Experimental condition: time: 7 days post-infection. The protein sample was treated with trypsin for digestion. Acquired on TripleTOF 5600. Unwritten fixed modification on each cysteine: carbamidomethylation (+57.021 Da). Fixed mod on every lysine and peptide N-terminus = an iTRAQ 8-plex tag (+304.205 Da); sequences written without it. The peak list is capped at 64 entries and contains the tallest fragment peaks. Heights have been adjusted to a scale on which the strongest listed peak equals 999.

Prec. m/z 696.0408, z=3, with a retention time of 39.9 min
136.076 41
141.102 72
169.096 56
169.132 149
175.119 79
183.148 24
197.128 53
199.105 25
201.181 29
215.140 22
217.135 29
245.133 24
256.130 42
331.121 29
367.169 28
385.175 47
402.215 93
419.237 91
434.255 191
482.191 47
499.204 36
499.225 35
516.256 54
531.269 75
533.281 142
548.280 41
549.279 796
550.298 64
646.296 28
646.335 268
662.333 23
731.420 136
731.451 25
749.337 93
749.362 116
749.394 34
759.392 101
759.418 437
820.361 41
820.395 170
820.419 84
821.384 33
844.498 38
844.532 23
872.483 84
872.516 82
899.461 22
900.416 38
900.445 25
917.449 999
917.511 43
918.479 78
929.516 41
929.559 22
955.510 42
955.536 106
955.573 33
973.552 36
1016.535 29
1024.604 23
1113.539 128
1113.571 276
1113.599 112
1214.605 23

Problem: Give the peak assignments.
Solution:
175.119: y(1) +R
419.237: y(3) +PF
533.281: y(4) +N
662.333: y(5) +E
749.362: y(6) +S
820.395: y(7) +A
917.449: y(8) +P
1016.535: y(9) +V
1113.571: y(10) +P
1214.605: y(11) +T
434.255: b(1) +E
549.279: b(2) +D
646.335: b(3) +P
759.418: b(4) +L
872.516: b(5) +L
973.552: b(6) +T
402.215: y(3)-NH3
516.256: y(4)-NH3
900.416: y(8)-NH3
548.280: y(10)-H2O++
531.269: b(2)-H2O
955.536: b(6)-H2O
731.420: a(4)
141.102: internal-PA-CO
169.096: internal-PA
169.132: internal-PV-CO
197.128: internal-PV
215.140: internal-LT
256.130: internal-PAS
385.175: internal-PASE

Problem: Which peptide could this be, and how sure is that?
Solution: EDPLLTPVPASENPFR - 0.99